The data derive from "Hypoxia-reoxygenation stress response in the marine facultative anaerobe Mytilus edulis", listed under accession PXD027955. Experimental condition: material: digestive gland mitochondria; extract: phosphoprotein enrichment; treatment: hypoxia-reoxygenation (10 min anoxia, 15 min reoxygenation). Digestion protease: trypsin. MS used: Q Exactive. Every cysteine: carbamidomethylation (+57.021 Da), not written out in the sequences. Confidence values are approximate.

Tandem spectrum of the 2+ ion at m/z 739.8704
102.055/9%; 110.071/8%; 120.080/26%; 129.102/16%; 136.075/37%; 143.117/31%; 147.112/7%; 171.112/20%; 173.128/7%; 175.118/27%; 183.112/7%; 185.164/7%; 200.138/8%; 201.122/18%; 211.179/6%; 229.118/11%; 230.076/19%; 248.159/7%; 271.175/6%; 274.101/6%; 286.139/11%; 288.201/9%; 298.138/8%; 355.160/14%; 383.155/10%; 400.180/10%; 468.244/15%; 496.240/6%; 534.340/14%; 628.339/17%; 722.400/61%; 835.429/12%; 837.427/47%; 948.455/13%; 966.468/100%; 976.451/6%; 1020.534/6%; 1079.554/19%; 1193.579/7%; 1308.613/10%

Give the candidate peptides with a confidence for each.
1. GLDNIEDGMFVLR (99%)

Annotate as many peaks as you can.
102.055 -> imm. E, 120.080 -> imm. F, 143.117 -> a2, 171.112 -> b2, 175.118 -> y1, 201.122 -> int LD-28, 229.118 -> int LD, 230.076 -> int DN, 271.175 -> y2-17, 286.139 -> b3, 288.201 -> y2, 383.155 -> b4-17, 400.180 -> b4, 496.240 -> b5-17, 534.340 -> y4, 722.400 -> y6, 837.427 -> y7, 948.455 -> y8-18, 966.468 -> y8, 1079.554 -> y9, 1308.613 -> y11